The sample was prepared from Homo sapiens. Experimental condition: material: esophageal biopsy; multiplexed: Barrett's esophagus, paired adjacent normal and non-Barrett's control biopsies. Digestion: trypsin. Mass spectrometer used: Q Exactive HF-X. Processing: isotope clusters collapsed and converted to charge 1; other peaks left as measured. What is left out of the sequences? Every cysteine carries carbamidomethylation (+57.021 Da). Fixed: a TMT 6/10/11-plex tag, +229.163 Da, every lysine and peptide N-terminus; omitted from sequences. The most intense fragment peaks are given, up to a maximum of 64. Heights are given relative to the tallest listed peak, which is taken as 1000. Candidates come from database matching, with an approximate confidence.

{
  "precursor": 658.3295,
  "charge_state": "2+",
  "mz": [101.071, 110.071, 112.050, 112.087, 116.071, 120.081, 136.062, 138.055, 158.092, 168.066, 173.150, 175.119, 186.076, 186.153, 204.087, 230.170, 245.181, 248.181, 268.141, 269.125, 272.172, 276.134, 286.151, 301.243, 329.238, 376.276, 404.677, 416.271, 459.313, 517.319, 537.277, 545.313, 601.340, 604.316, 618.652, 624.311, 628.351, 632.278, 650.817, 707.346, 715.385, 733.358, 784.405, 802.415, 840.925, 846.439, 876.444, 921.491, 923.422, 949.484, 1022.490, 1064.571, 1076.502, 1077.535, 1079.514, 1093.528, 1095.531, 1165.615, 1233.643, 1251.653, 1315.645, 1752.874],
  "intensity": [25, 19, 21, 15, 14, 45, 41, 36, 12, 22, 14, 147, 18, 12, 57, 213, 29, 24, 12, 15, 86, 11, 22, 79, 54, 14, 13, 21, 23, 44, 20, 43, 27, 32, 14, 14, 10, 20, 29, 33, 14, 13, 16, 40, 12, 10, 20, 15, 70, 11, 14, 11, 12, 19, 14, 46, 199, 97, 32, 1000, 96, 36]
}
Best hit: VSEM[Oxidation]SSFQR
Reliability: very high
Calculated mass: 1314.6441 Da
Explained intensity: 33%
Backbone bonds with an ion: 6 of 8
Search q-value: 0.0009
Protein: Fatty acid CoA ligase Acsl3 (ACSL3, O95573)
Protein's organism: Homo sapiens
Precursor neutral mass: 1314.644 Da
Order taken from the database: S6-Q8
Peak labels: 101.071 Imm-Q, 112.087 Imm-R-NH3, 120.081 Imm-F, 158.092 y_1-NH3, 175.119 y_1, 230.170 whole tag, 286.151 y_2-NH3, 301.243 a_1, 329.238 b_1, 416.271 b_2, 517.319 a_3, 537.277 y_4, 545.313 b_3, 624.311 y_5, 628.351 b_4-CH4SO, 707.346 y_6-CH4SO, 715.385 b_5-CH4SO, 802.415 b_6-CH4SO, 923.422 y_8-CH4SO, 949.484 b_7-CH4SO, 1077.535 b_8-CH4SO, 1315.645 p